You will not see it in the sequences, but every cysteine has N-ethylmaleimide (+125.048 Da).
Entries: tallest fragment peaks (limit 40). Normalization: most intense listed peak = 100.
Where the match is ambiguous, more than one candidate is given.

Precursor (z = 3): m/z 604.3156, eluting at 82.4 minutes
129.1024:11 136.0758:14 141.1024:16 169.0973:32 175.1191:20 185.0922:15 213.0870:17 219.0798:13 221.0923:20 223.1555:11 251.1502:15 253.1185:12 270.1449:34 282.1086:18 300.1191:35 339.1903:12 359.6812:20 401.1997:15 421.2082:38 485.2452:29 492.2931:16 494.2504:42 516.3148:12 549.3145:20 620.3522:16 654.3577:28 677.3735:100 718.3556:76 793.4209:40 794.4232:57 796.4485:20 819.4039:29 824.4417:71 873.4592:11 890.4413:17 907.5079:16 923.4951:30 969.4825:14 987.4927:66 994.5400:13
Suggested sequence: HIAAVGAGFPATPIM[Oxidation]EGR
ID confidence: very high
Next best: none in contention
Mods: oxidation on M15 | Chemical formula: C80H127N23O23S | Precursor mass error: +3.0 ppm | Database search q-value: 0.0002 | Protein: serine C-palmitoyltransferase (lace, Q9U912) | Observed mass: 1809.925 Da | Order taken from the database: H1-I2, A3-V5, P13-G17
Assignments:
mz,ion
175.1191,y(1)
718.3556,y(6)
359.6812,y(6)^2
819.4039,y(7)
890.4413,y(8)
987.4927,y(9)
494.2504,y(9)^2
251.1502,b(2)
492.2931,b(5)
549.3145,b(6)
620.3522,b(7)
677.3735,b(8)
339.1903,b(8)^2
824.4417,b(9)
654.3577,y(6)-CH4SO
401.1997,y(7)-H2O^2
923.4951,y(9)-CH4SO
969.4825,y(9)-H2O
485.2452,y(9)-H2O^2
223.1555,a(2)
796.4485,a(9)
141.1024,internal-PA-CO
169.0973,internal-PA
270.1449,internal-PAT

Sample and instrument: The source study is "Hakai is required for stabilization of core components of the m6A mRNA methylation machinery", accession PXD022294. Source organism: Drosophila melanogaster. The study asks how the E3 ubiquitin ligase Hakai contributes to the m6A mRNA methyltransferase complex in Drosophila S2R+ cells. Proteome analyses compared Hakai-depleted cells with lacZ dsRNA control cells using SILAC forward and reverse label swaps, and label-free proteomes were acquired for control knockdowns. The sample: strain: S2R+; material: cells; silac mix: Hakai knockdown (heavy) vs lacZ control knockdown (light), forward. For digestion, trypsin was used. The mass spectrometer used was Q Exactive Plus, with HCD as the fragmentation method.